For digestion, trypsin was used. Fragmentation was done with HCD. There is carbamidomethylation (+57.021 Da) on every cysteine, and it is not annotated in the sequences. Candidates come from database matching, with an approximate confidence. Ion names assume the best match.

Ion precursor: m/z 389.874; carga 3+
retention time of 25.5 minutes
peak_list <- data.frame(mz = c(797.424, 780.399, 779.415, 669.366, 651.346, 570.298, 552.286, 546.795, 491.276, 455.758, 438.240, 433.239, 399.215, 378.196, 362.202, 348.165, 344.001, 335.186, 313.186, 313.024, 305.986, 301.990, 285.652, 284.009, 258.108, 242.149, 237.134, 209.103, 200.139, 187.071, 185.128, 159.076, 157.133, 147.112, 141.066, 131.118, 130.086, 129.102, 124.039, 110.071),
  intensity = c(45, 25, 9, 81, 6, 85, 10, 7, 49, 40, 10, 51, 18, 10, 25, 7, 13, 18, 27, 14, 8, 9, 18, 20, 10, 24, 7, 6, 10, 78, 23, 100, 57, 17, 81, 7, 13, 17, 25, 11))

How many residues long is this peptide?
12 residues.

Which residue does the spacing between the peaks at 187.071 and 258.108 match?
Difference 71.037, in line with alanine (A) (residue mass 71.037).

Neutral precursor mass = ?
By the relation M = (m/z − 1.00728) × 3, M is 1166.600 Da.

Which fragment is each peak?
147.11 is y1 +K, 362.20 is y4 +GSA, 433.24 is y5 +A, 570.30 is y6 +H, 285.65 is y6²⁺, 669.37 is y7 +V, 335.19 is y7²⁺, 797.42 is y8 +Q, 399.22 is y8²⁺, 455.76 is y9²⁺ +L, 491.28 is y10²⁺ +A, 187.07 is b2 +GQ[Deamidated], 258.11 is b3 +A, 129.10 is y1-H2O, 130.09 is y1-NH3, 200.14 is y2-H2O, 552.29 is y6-H2O, 779.42 is y8-H2O, 780.40 is y8-NH3, 546.80 is y11-H2O²⁺, 159.08 is a2, 157.13 is AL-CO internal, 185.13 is AL internal, 209.10 is HA internal, 237.13 is VH internal, 242.15 is LQ internal, 313.19 is ALQ internal, 110.07 is H immonium

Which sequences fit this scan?
GQ[Deamidated]ALQVHAGSAK (0.99)

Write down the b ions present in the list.
b2 and b3.